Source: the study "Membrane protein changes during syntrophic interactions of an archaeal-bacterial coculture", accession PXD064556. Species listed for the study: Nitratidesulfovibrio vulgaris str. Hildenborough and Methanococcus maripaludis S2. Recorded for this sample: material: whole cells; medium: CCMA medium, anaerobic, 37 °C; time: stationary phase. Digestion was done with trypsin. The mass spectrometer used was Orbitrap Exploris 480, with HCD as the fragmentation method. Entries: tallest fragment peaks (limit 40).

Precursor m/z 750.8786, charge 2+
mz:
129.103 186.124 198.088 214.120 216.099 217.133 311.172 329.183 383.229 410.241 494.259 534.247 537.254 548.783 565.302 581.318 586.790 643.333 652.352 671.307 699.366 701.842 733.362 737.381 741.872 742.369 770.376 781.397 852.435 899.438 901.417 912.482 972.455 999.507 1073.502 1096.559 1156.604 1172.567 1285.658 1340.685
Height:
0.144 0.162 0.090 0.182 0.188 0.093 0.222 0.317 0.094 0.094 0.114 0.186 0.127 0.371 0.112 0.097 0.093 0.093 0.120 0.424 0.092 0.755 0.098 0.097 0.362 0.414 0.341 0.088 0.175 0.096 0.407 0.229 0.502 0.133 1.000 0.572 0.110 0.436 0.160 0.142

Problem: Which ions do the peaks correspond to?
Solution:
m/z 534.247: y4
m/z 671.307: y5
m/z 770.376: y6
m/z 901.417: y7
m/z 972.455: y8
m/z 1073.502: y9
m/z 537.254: y9++
m/z 1172.567: y10
m/z 586.790: y10++
m/z 1285.658: y11
m/z 643.333: y11++
m/z 216.099: b2
m/z 329.183: b3
m/z 198.088: b2-H2O
m/z 311.172: b3-H2O
m/z 410.241: b4-H2O
m/z 741.872: precursor-H2O++
m/z 742.369: precursor-NH3++

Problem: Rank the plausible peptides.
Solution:
#1 QSLVTAMVHNMNR | secure, 99%
Probably mixed in: NVLKGPSTDPFPFAEAHTPAR (3+), giving b2 214.120, y5 581.318, y6 652.352, y7 781.397, y8 852.435, b9 912.482, y9 999.507, y10 1096.559, b11 1156.604, y12 1340.685